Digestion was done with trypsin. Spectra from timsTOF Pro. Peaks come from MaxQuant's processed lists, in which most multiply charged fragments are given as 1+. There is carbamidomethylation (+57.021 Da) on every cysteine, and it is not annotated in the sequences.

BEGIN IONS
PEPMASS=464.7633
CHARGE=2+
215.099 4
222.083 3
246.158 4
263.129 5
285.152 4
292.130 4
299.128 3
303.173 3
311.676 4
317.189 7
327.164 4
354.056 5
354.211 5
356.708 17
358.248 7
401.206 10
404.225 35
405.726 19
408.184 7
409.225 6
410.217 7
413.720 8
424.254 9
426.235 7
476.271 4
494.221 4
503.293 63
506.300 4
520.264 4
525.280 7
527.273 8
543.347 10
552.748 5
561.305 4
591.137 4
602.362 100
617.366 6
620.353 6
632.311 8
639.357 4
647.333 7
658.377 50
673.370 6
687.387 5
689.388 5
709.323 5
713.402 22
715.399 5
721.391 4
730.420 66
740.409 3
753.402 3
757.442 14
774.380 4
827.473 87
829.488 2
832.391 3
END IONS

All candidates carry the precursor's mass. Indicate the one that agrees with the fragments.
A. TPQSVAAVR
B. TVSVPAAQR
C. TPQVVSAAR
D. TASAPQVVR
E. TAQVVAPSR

C

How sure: 99%
Ion assignments: y2 = 246.158; y3 = 317.189; b3 = 327.164; y7-H2O++ = 356.708; y4 = 404.225; y8-NH3++ = 405.726; int(PQVV) = 424.254; b4 = 426.235; y5 = 503.293; y6 = 602.362; y7 = 730.420; y8 = 827.473